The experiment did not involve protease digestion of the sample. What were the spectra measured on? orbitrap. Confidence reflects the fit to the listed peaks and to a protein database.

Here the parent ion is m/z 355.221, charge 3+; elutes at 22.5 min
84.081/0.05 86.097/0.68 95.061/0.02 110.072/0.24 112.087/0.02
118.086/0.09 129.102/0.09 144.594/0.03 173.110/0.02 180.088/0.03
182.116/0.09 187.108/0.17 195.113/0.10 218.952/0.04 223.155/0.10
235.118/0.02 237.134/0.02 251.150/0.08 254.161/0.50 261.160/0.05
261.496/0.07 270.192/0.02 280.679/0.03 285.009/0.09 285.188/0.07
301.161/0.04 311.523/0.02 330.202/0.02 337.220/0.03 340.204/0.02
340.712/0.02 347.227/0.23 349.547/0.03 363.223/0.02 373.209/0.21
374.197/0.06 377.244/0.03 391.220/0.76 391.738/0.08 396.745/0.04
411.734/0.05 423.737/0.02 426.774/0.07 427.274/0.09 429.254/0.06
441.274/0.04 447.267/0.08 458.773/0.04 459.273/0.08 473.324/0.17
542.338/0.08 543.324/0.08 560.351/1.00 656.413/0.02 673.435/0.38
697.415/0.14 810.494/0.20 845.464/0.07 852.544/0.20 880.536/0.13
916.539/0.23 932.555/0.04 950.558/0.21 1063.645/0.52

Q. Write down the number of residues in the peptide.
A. A total of 9 residues.

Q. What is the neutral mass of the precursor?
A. 1062.641 Da, the result of (m/z minus 1.00728) times 3.

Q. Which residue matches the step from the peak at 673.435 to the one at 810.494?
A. Taking the difference yields 137.059, in agreement with histidine (H), residue mass 137.059.

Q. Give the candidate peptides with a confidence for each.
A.
#1 RPHLSGRKL (almost certain, 99%)

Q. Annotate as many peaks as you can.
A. [(473.324, "y4"), (560.351, "y5"), (280.679, "y5²⁺"), (673.435, "y6"), (337.220, "y6²⁺"), (810.494, "y7"), (254.161, "b2"), (391.220, "b3"), (932.555, "b8"), (542.338, "y5-H2O"), (543.324, "y5-NH3"), (656.413, "y6-NH3"), (396.745, "y7-H2O²⁺"), (237.134, "b2-NH3"), (373.209, "b3-H2O"), (374.197, "b3-NH3"), (187.108, "b3-H2O²⁺"), (363.223, "a3"), (349.547, "precursor-NH3³⁺"), (1063.645, "precursor"), (223.155, "internal-HL-CO"), (235.118, "internal-PH"), (251.150, "internal-HL"), (301.161, "internal-SGR"), (429.254, "internal-SGRK"), (84.081, "immonium K-NH3"), (86.097, "immonium L/I"), (110.072, "immonium H"), (112.087, "immonium R-NH3")]

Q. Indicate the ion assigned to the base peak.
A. m/z 560.351 is labelled y5, which refers to the last 5 residues (SGRKL), charge 1+.

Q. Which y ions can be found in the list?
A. y4, y5, y6 and y7.